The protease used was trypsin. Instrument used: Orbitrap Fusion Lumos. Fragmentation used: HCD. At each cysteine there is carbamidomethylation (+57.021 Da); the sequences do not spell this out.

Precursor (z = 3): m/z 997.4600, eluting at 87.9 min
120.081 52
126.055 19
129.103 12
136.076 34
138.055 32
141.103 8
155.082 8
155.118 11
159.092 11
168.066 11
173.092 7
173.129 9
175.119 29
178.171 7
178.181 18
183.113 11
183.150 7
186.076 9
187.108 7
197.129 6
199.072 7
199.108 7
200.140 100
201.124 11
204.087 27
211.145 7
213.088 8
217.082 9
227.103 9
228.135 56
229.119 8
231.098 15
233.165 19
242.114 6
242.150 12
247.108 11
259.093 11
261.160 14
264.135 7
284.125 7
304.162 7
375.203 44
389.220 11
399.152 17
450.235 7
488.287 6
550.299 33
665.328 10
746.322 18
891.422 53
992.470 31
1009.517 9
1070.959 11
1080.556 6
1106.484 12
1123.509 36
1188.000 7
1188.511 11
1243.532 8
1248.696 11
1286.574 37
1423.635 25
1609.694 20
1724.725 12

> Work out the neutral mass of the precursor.
2989.358 Da; that is (m/z − 1.00728) times 3.

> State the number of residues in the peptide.
Its length is 25 residues.

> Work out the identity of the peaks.
y1: 175.119
y2: 304.162
y4: 550.299
y5: 665.328
y7: 891.422
y8: 992.470
y9: 1123.509
y10: 1286.574
y11: 1423.635
y13: 1609.694
y14: 1724.725
y18++: 1070.959
y19++: 1106.484
b2: 228.135
b3: 375.203
b4: 488.287
y21-NH3++: 1243.532
a2: 200.140
internal TP: 199.108
internal EV-CO: 201.124
internal TE-H2O: 213.088
internal PE: 227.103
internal EV: 229.119
internal TE: 231.098
internal IF-CO: 233.165
internal LQ: 242.150
internal IF: 261.160
internal FLQ: 389.220
imm F: 120.081
imm Y: 136.076

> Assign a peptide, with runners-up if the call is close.
NIFLQYASTEVDGEHYMTPEDFVQ[Deamidated]R
Match probability: 0.99
Close rivals: n/a

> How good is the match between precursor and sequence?
Taking 997.4553 as the calculated m/z, the error equals +4.7 ppm.

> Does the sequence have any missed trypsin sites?
The peptide contains none.